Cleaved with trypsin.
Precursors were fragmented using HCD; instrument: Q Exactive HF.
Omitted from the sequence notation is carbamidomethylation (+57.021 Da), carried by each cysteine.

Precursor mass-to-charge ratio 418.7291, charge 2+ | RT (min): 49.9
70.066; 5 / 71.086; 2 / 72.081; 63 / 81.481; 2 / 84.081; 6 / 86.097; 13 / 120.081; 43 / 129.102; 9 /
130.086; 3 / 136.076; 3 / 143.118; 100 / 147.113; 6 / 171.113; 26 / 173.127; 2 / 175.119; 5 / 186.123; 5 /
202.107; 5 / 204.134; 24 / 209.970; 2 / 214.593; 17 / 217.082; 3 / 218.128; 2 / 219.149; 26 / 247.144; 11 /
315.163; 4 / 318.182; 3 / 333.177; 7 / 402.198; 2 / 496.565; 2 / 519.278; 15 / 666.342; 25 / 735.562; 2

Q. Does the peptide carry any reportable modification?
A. Nope.

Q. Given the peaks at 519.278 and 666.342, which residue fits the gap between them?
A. A difference of 147.064 is observed; it matches phenylalanine (F), residue mass 147.068.

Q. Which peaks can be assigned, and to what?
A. 147.113 -> y1, 204.134 -> y2, 333.177 -> y3, 519.278 -> y5, 666.342 -> y6, 171.113 -> b2, 318.182 -> b3, 129.102 -> y1-18, 130.086 -> y1-17, 186.123 -> y2-18, 315.163 -> y3-18, 402.198 -> y4-18, 143.118 -> a2, 217.082 -> SE internal, 219.149 -> VF-28 internal, 247.144 -> VF internal, 72.081 -> imm V, 84.081 -> imm K-17, 120.081 -> imm F

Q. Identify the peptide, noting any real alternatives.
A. AVFVSEGK
Est. probability: 99%

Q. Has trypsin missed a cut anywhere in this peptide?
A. There are none.

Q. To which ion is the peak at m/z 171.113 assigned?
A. Peak m/z 171.113 -> b2: the first 2 residues (AV), charge 1+.

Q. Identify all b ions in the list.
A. b2 and b3.